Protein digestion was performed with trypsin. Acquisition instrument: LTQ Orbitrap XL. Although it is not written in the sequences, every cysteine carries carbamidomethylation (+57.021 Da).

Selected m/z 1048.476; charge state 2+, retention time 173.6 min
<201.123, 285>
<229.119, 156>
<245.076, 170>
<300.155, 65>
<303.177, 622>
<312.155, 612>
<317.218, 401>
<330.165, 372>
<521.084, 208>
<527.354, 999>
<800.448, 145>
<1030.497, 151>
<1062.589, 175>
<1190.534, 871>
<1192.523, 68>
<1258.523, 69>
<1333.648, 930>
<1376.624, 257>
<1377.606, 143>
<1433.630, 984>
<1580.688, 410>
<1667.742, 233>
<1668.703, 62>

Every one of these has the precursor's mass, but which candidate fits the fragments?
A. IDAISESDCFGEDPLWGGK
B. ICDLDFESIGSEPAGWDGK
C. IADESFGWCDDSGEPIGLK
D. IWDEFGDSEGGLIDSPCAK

IADESFGWCDDSGEPIGLK (C). Matched b and y ion counts: 2 for A, 0 for B, 10 for C and 0 for D.

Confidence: probable, 90%
Peak labels: DE internal at 245.076; b3 at 300.155; y3 at 317.218; y5 at 527.354; y8 at 800.448; y10 at 1030.497; y11 at 1190.534; y12 at 1376.624; y13 at 1433.630; y14 at 1580.688; y15 at 1667.742